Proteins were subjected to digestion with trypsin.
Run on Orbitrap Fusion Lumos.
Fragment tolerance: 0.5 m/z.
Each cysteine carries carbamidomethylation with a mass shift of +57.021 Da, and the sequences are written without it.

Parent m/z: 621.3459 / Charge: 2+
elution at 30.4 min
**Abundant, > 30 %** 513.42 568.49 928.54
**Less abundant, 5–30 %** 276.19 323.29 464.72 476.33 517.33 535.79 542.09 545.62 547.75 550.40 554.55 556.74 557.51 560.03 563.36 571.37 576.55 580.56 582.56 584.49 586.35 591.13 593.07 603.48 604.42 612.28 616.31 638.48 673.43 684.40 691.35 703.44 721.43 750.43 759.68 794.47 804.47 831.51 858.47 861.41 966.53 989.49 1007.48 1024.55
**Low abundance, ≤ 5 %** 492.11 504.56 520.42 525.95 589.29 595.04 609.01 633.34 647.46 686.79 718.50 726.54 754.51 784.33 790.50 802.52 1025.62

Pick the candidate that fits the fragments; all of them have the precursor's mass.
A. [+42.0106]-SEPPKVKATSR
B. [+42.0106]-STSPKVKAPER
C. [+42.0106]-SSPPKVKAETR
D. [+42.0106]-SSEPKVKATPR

The answer is C, [+42.0106]-SSPPKVKAETR.

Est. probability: 0.99
Annotated peaks:
m/z 276.19: y2
m/z 476.33: y4
m/z 703.44: y6
m/z 831.51: y7
m/z 928.54: y8
m/z 513.42: y9++
m/z 556.74: y10++
m/z 638.48: b6
m/z 966.53: b9
m/z 586.35: y5-H2O
m/z 612.28: precursor-H2O++